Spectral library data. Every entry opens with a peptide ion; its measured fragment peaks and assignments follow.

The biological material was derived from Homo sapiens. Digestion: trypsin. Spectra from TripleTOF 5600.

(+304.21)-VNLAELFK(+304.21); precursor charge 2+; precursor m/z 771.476
141.098, 231
143.104, 283
145.105, 311
147.111, 231
201.186, 723
202.183, 87
203.186, 273
205.199, 94
219.194, 579
221.197, 116
233.132, 117
233.173, 72
304.231, 116
305.216, 449
376.286, 260 "a1"
404.280, 999 "b1"
405.275, 116
416.258, 65
428.222, 65
451.316, 546 "y1"
490.320, 65 "a2"
499.287, 137
518.322, 359 "b2"
544.333, 51
580.378, 51 "y2-H2O"
598.384, 240 "y2"
603.416, 181 "a3"
631.401, 434 "b3"
702.441, 210 "b4"
711.461, 137 "y3"
762.497, 65
762.961, 152 "parent-NH3++"
769.031, 65
774.890, 51
831.459, 346
831.513, 326
911.555, 233 "y5"
920.449, 43
944.579, 369 "b6"
944.677, 45
945.613, 43
1024.621, 65 "y6"
1091.620, 275 "b7"
1121.644, 43 "y7-NH3"
1124.596, 43
1138.653, 202
1138.718, 45
1149.701, 51
1220.779, 94
1237.749, 579
1237.826, 97
1238.675, 65
1319.765, 43
1321.839, 51
1322.737, 43
1323.784, 116
1324.694, 43
1379.885, 22
1379.979, 22
1395.770, 65
1397.818, 43
1397.900, 65
1400.740, 43
1520.914, 23
ID confidence: 0.99

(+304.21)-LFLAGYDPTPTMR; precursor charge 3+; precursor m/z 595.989
129.070, 55
136.077, 487 "imm Y"
141.100, 62
143.102, 131
145.105, 66
147.108, 48
158.091, 55 "y1-NH3"
159.099, 40
171.114, 125 "PT-CO internal"
175.121, 138 "y1"
181.099, 55 "PT-H2O internal"
185.092, 47
185.128, 41 "LA internal"
193.098, 184
199.110, 79 "PT internal"
201.185, 172
205.194, 41
219.194, 104
221.096, 83
279.098, 54 "YD internal"
289.136, 41 "y2-NH3"
304.232, 69
305.212, 116 "intact tag"
312.144, 48
330.151, 34 "PTM internal"
336.120, 97 "GYD internal"
390.297, 99 "a1"
407.166, 41
408.224, 34
417.297, 35
418.298, 540 "b1"
436.243, 62
451.311, 76
460.238, 41
487.234, 117 "y4-NH3"
504.255, 37
504.261, 318 "y4"
508.325, 37
537.362, 185 "a2"
538.356, 26
565.363, 513 "b2"
566.378, 55
605.314, 49 "y5"
650.442, 83 "a3"
658.343, 103
678.449, 253 "b3"
684.372, 62
685.343, 62 "y6-NH3"
702.367, 999 "y6"
723.401, 21
749.485, 178 "b4"
806.524, 136
807.512, 57
817.401, 62 "y7"
818.426, 45
827.510, 21
829.393, 21
1037.487, 37 "y9"
1084.581, 21 "b7"
1085.542, 14
1108.494, 19 "y10"
1112.562, 14
1151.607, 14
ID confidence: 0.99

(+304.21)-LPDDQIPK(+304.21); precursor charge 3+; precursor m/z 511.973
129.102, 38
130.086, 25
136.077, 54
139.088, 40
141.098, 126
143.103, 168
145.107, 198
147.110, 85
149.117, 60
158.094, 29
159.104, 44
161.113, 44
163.110, 35
169.098, 29
175.086, 34
175.121, 50
185.093, 40
201.105, 44
201.183, 288
203.185, 93
205.190, 67
213.090, 93
215.123, 41
219.194, 187
221.195, 61
223.203, 33
231.069, 24
233.131, 27
244.097, 23
284.181, 57
289.135, 27
304.224, 123
305.211, 212 "intact tag"
306.161, 51
327.131, 28
328.116, 148 "PDD internal"
345.144, 110
376.258, 27
390.299, 122 "a1"
391.236, 25
404.280, 61
417.294, 50
418.297, 920 "b1"
428.187, 28
438.166, 56
451.315, 513 "y1"
456.173, 129 "PDDQ internal"
517.363, 23
530.360, 38 "y2-H2O"
538.352, 39
541.267, 21
547.367, 36
548.369, 999 "y2"
564.386, 21
619.346, 62
620.327, 25
630.369, 48 "b3"
635.408, 34
718.395, 73
737.508, 69
745.407, 91 "b4"
873.460, 246 "b5"
986.545, 29 "b6"
1022.614, 88
ID confidence: 0.99

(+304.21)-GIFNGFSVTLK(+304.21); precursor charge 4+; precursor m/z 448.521
103.057, 87
129.106, 46
130.091, 53
141.100, 99
143.109, 112
144.076, 66
145.106, 92
147.109, 135
153.109, 79
159.113, 130
161.109, 46
177.102, 53
187.147, 216
201.184, 393
203.185, 103
205.193, 106
215.129, 46
217.102, 46
219.194, 155
223.198, 46
262.120, 119 "FN internal"
270.147, 53
274.119, 165 "GFS-H2O internal"
282.704, 40 "y2++"
283.140, 40
292.131, 46 "GFS internal"
302.110, 45
305.211, 138 "intact tag"
319.145, 86
320.141, 40
343.023, 40
344.022, 86
361.238, 46
362.233, 999 "b1"
371.139, 53
397.725, 33
404.277, 119
421.190, 33
450.321, 33
451.315, 745 "y1"
474.314, 40
475.315, 540 "b2"
490.222, 27
517.226, 30
534.318, 26
564.402, 187 "y2"
565.389, 60
590.346, 53
594.394, 45 "a3"
603.358, 26
622.386, 130 "b3"
665.453, 80 "y3"
710.372, 37
736.426, 67 "b4"
764.498, 33
765.482, 20
775.432, 33 "b5-H2O"
793.435, 110 "b5"
851.542, 26 "y5"
940.530, 42 "b6"
992.477, 14
1009.524, 73 "b7-H2O"
1010.558, 19
1027.542, 23 "b7"
ID confidence: 0.99

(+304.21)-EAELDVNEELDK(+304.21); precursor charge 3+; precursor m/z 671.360
102.055, 89 "imm E"
139.088, 62
141.097, 143
143.104, 143
145.108, 197
147.107, 102
149.118, 98
159.105, 62
161.113, 54
163.113, 54
187.109, 92
188.116, 90
201.183, 405
203.186, 195
205.193, 149
214.124, 107
216.098, 90 "NE-CO internal"
219.194, 241
221.195, 130
223.201, 80
226.087, 125
229.122, 155
241.085, 62
244.093, 134 "NE internal"
259.093, 78 "EE internal"
282.171, 54
288.201, 71
296.096, 45
305.214, 152 "intact tag"
314.170, 54 "AEL internal"
348.163, 45
362.234, 125
373.144, 90
406.260, 45 "a1"
418.293, 45
429.203, 45
433.279, 45
434.254, 309 "b1"
451.319, 819 "y1"
475.309, 98
505.290, 299 "b2"
548.338, 55 "y2-H2O"
566.345, 407 "y2"
606.336, 45 "a3"
633.355, 45
634.337, 513 "b3"
636.370, 45
653.342, 71
679.423, 334 "y3"
747.415, 257 "b4"
808.503, 54
844.421, 72 "b5-H2O"
860.470, 82
862.451, 999 "b5"
919.506, 62 "y5-H2O"
925.541, 36
931.526, 200
961.517, 145 "b6"
1039.463, 36
1051.581, 54
1075.579, 71
1204.598, 54 "b8"
1204.635, 38
1333.642, 54 "b9"
ID confidence: 0.99